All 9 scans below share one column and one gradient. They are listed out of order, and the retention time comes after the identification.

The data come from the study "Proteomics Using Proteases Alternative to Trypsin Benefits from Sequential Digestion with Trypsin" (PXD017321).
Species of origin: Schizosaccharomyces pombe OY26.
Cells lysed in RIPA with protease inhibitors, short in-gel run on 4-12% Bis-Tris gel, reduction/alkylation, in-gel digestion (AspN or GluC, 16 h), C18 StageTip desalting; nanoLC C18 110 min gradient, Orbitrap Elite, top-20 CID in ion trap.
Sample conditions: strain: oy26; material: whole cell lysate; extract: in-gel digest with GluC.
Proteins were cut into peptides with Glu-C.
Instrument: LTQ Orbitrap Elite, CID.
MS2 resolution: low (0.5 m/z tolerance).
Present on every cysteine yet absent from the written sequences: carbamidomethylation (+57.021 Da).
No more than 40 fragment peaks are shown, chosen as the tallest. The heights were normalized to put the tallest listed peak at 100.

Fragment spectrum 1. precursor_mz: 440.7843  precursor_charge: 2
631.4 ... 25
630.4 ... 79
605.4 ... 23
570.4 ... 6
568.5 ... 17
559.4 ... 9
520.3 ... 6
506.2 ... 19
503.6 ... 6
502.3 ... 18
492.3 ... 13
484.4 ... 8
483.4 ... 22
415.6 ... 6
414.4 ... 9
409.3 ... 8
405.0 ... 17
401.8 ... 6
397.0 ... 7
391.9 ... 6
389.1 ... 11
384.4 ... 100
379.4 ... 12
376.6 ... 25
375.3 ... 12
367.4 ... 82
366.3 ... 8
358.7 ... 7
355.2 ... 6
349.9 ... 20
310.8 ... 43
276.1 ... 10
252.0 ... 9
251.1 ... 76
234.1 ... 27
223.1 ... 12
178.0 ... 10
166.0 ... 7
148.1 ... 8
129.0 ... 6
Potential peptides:
1. LHKILKE, 0.95
Annotation: 148.1 y1, 223.1 a2, 251.1 b2, 276.1 y2, 367.4 b6²⁺, 384.4 y6²⁺, 389.1 y3, 492.3 b4, 502.3 y4, 605.4 b5, 630.4 y5, 631.4 y5 13C
Retention time: 32.2 min

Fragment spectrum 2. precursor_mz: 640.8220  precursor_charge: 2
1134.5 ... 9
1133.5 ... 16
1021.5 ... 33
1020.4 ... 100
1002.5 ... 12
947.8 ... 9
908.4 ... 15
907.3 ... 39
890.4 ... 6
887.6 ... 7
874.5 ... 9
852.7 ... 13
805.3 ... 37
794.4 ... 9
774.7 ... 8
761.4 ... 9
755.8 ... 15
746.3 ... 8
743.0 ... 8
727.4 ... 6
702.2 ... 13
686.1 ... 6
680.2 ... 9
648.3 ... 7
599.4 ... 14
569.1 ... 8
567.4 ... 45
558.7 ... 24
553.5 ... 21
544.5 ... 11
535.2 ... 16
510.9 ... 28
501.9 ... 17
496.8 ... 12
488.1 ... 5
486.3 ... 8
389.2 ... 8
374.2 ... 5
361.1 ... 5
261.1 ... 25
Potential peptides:
1. GDSFKSGDILLE, 0.99
Annotation: 261.1 y2, 374.2 y3, 510.9 b10²⁺, 535.2 b5, 567.4 b11²⁺, 746.3 y7, 874.5 y8, 890.4 b9-NH3, 907.3 b9, 908.4 b9 13C, 1002.5 b10-H2O, 1020.4 b10, 1021.5 y9, 1133.5 b11, 1134.5 b11 13C
Retention time: 85.5 min

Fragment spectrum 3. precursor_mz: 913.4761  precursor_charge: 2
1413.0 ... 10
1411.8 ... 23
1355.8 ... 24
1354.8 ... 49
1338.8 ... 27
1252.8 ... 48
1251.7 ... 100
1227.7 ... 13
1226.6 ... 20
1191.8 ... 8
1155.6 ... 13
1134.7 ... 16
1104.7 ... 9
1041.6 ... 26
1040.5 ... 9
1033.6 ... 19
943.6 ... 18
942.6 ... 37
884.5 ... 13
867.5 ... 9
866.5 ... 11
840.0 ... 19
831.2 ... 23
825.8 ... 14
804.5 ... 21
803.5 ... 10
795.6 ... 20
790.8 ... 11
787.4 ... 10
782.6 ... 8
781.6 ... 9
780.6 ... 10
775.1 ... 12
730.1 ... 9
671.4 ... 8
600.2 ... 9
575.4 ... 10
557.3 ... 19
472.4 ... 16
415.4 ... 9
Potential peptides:
1. GYGPLSPLVRDAQGPVAE, 0.99
Annotation: 415.4 y4, 472.4 y5, 557.3 b6-H2O, 575.4 b6, 600.2 y6, 671.4 y7, 775.1 y15²⁺, 803.5 y16²⁺, 804.5 b16²⁺, 840.0 b17²⁺, 866.5 b9-H2O, 884.5 b9, 942.6 y9, 943.6 y9 13C, 1040.5 b10, 1041.6 y10, 1155.6 b11, 1226.6 b12, 1227.7 b12 13C, 1251.7 y12, 1252.8 y12 13C, 1338.8 y13, 1354.8 b13, 1355.8 b13 13C, 1411.8 b14, 1413.0 b14 13C
Retention time: 93.7 min

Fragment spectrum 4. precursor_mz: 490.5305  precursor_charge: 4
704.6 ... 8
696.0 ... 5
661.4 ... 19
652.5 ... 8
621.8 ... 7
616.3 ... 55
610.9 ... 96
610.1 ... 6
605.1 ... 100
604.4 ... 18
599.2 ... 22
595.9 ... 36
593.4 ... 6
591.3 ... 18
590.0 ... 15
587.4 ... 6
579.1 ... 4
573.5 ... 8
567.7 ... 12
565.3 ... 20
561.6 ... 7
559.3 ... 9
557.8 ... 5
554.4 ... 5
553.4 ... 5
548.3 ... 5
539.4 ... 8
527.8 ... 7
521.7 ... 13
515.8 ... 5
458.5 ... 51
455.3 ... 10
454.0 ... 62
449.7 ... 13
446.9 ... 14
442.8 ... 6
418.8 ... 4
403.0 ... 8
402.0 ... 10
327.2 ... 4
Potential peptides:
1. LGRQPSNTRIGPKRIHE, 0.99
Annotation: 327.2 b3, 554.4 y4, 559.3 b15³⁺, 591.3 b11²⁺ or y15-H2O³⁺, 605.1 b16³⁺, 616.3 y16³⁺, 704.6 y12²⁺
Retention time: 36.8 min

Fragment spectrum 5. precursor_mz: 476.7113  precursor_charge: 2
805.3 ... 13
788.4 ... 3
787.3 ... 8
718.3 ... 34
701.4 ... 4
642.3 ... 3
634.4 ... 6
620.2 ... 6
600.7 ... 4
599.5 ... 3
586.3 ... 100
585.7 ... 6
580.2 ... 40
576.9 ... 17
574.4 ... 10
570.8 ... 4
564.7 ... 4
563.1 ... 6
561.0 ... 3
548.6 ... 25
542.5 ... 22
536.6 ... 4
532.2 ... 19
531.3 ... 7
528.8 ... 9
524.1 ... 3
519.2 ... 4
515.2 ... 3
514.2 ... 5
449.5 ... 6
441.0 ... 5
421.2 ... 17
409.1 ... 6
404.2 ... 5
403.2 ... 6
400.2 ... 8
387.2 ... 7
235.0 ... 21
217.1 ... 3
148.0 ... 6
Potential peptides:
1. QFQGAWSE, 0.98
Annotation: 148.0 y1, 217.1 y2-H2O, 235.0 y2, 387.2 b3-NH3, 403.2 y3-H2O, 421.2 y3, 514.2 b5-H2O, 531.3 y5-H2O, 532.2 b5, 718.3 b6, 787.3 b7-H2O, 805.3 b7
Retention time: 77.0 min

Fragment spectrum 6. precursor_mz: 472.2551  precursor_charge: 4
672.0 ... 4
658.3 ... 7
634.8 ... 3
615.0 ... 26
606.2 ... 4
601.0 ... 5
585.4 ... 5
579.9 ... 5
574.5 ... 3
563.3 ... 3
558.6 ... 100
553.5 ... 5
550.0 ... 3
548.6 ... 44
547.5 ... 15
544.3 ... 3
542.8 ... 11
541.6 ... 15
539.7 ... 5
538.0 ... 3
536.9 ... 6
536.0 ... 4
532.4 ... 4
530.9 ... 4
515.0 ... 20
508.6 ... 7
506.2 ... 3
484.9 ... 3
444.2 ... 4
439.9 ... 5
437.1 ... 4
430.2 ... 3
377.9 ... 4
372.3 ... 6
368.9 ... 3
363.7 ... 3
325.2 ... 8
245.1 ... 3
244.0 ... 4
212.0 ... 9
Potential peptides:
1. DQKATNLSDRLGPKITE, 0.99
Annotation: 244.0 b2, 372.3 b3, 515.0 y9²⁺, 544.3 b5, 548.6 y15³⁺, 558.6 y10²⁺, 615.0 y11²⁺, 658.3 b6, 672.0 y12²⁺
Retention time: 61.9 min

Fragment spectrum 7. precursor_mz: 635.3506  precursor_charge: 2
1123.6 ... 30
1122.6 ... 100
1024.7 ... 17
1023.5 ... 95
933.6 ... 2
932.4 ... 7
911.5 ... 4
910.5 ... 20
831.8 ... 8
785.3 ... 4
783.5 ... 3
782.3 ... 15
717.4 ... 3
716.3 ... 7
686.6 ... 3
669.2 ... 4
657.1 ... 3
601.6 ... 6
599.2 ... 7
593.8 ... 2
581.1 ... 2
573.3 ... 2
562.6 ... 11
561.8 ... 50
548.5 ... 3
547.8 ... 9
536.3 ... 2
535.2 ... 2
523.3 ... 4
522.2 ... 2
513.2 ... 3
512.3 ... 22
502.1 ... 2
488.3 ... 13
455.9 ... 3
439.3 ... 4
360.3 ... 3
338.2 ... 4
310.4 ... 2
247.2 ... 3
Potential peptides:
1. [Gln->pyro-Glu]-QLITDDLKLVE, 0.99
Annotation: 247.2 y2, 338.2 b3, 360.3 y3, 439.3 b4, 488.3 y4, 512.3 b9²⁺, 523.3 y9²⁺, 536.3 b5-H2O, 561.8 b10²⁺, 669.2 b6, 716.3 y6, 717.4 y6 13C, 782.3 b7, 783.5 b7 13C, 910.5 b8, 911.5 b8 13C, 932.4 y8, 933.6 y8 13C, 1023.5 b9, 1122.6 b10, 1123.6 b10 13C
Retention time: 126.8 min

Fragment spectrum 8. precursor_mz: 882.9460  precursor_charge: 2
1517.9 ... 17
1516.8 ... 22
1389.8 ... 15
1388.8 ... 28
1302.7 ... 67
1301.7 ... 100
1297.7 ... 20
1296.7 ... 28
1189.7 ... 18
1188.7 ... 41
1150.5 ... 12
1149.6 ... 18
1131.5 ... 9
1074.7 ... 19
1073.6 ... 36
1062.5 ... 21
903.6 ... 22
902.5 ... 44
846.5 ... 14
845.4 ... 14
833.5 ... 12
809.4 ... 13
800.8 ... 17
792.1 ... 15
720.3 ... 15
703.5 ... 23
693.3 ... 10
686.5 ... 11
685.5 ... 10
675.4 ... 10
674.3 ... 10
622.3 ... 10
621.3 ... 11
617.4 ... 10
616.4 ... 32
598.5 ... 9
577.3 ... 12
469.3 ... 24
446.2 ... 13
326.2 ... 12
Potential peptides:
1. AKVAVFSCPLDISQTE, 0.99
Annotation: 446.2 y4-H2O, 469.3 b5, 577.3 y5, 598.5 b6-H2O, 616.4 b6, 617.4 b6 13C, 674.3 y6-H2O, 685.5 b7-H2O, 686.5 b7-NH3, 703.5 b7, 845.4 b8-H2O, 846.5 b8-NH3, 902.5 y8, 903.6 y8 13C, 1062.5 y9, 1073.6 b10, 1074.7 b10 13C, 1131.5 y10-H2O, 1149.6 y10, 1150.5 y10 13C, 1188.7 b11, 1189.7 b11 13C, 1296.7 y11, 1297.7 y11 13C, 1301.7 b12, 1302.7 b12 13C, 1388.8 b13, 1389.8 b13 13C, 1516.8 b14, 1517.9 b14 13C
Retention time: 93.4 min

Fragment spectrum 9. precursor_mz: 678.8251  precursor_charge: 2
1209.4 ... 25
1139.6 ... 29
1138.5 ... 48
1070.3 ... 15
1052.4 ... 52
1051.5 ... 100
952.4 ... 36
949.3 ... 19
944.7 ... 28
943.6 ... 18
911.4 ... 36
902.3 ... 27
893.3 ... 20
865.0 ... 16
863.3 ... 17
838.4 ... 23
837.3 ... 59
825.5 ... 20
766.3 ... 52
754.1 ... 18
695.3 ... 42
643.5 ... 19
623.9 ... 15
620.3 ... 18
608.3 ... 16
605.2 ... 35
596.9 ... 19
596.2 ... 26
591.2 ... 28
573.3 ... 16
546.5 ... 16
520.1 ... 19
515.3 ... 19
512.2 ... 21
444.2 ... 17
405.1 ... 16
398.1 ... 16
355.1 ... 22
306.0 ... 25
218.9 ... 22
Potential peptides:
1. ASKFGGFAADVSAE, 0.99
Annotation: 218.9 y2, 306.0 y3, 405.1 y4, 520.1 y5, 591.2 y6, 605.2 b13²⁺, 643.5 y13²⁺, 695.3 b7, 766.3 b8, 837.3 b9, 838.4 b9 13C, 952.4 b10, 1051.5 b11, 1052.4 b11 13C, 1070.3 y11, 1138.5 b12, 1139.6 b12 13C, 1209.4 b13
Retention time: 75.6 min